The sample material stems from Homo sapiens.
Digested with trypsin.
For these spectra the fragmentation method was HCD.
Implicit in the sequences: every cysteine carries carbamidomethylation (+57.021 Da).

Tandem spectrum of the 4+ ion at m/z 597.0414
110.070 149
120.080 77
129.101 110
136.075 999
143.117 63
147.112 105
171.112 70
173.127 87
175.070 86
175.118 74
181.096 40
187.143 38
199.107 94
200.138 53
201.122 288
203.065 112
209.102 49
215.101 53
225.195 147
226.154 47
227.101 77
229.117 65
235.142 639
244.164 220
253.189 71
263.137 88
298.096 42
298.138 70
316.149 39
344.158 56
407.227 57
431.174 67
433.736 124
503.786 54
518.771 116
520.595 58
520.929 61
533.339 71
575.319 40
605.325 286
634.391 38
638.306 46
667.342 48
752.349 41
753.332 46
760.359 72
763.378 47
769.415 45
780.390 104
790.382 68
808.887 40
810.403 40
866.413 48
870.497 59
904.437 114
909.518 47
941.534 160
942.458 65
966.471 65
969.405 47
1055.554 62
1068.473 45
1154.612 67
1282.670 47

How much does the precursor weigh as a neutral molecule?
2384.136 Da, found by subtracting 1.00728 from the m/z and multiplying the difference by 4.

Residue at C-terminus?
K (lysine).

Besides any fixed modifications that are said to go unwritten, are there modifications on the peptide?
None to report.

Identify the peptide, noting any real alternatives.
YVDSIDICHQVLEAHPTYPK
Estimated confidence: very high, 99%
Also possible: none

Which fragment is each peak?
110.070: immonium H
129.101: y_1-H2O+
136.075: immonium Y
147.112: y_1+
171.112: internal PT-CO
173.127: internal SI-CO
175.070: internal DS-CO
181.096: internal PT-H2O
199.107: internal PT
201.122: internal SI
203.065: internal DS
209.102: internal AH
215.101: internal VD
226.154: y_2-H2O+
229.117: internal ID
235.142: a_2+
244.164: y_2+
263.137: b_2+
298.096: internal CH
298.138: internal DSI-H2O
316.149: internal DSI
407.227: y_3+
431.174: internal DSID
605.325: y_5+
790.382: y_13++
904.437: y_15++
942.458: y_8+
1055.554: y_9+
1154.612: y_10+
1282.670: y_11+

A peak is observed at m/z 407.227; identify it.
m/z 407.227 is identified as y_3+, representing the last 3 residues (YPK), charge 1+.

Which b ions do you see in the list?
b2.

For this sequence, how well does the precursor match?
That is an error of -4.4 ppm, since the calculated m/z is 597.0440.

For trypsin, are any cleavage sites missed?
No missed sites.